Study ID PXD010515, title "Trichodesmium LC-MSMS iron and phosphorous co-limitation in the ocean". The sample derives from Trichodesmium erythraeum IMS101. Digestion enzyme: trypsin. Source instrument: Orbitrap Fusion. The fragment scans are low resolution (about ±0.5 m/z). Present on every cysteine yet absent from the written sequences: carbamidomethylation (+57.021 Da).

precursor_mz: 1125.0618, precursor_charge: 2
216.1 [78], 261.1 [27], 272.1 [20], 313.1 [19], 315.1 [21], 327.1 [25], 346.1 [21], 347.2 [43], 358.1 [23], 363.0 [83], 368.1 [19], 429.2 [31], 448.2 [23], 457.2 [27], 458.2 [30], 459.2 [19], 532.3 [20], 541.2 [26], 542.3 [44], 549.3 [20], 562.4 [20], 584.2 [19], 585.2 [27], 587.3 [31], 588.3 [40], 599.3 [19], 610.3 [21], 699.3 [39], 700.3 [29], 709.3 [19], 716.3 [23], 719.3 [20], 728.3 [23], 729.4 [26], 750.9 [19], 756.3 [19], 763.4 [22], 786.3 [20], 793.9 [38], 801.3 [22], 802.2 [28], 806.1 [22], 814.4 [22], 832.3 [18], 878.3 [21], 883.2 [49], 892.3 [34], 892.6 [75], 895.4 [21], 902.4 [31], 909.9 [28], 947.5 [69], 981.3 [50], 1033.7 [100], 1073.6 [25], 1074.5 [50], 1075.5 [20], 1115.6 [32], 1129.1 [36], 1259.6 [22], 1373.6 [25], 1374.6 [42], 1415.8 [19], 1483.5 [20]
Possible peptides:
1. SQFLEGTLNSVGNWQLQAEK (99%)
Mods: none
Molecular formula: C99H153N27O33
Monoisotopic mass: 2248.1124 Da
Mass error: -1.5 ppm
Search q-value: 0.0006
Precursor neutral mass: 2248.109 Da
Stretches of unproven order: S1-Q2, L4-T7, S10-V11, G12-N13, L16-Q17, A18-K20
Annotated peaks:
216.1 [78] (b2), 261.1 [27] (?), 272.1 [20] (?), 313.1 [19] (?), 315.1 [21] (?), 327.1 [25] (?), 346.1 [21] (b3-NH3), 347.2 [43] (y3), 358.1 [23] (?), 363.0 [83] (b3), 368.1 [19] (?), 429.2 [31] (?), 448.2 [23] (a4), 457.2 [27] (y4-H2O), 458.2 [30] (b4-H2O), 459.2 [19] (?), 532.3 [20] (?), 541.2 [26] (?), 542.3 [44] (?), 549.3 [20] (?), 562.4 [20] (?), 584.2 [19] (?), 585.2 [27] (?), 587.3 [31] (b5-H2O or y10++), 588.3 [40] (y5), 599.3 [19] (?), 610.3 [21] (?), 699.3 [39] (y6-NH3), 700.3 [29] (?), 709.3 [19] (?), 716.3 [23] (y6), 719.3 [20] (?), 728.3 [23] (?), 729.4 [26] (?), 750.9 [19] (?), 756.3 [19] (?), 763.4 [22] (b7), 786.3 [20] (?), 793.9 [38] (?), 801.3 [22] (?), 802.2 [28] (?), 806.1 [22] (?), 814.4 [22] (?), 832.3 [18] (?), 878.3 [21] (?), 883.2 [49] (?), 892.3 [34] (?), 892.6 [75] (?), 895.4 [21] (?), 902.4 [31] (y7), 909.9 [28] (?), 947.5 [69] (?), 981.3 [50] (?), 1033.7 [100] (?), 1073.6 [25] (y9), 1074.5 [50] (?), 1075.5 [20] (?), 1115.6 [32] (p-H2O++), 1129.1 [36] (?), 1259.6 [22] (y11), 1373.6 [25] (y12), 1374.6 [42] (?), 1415.8 [19] (?), 1483.5 [20] (?)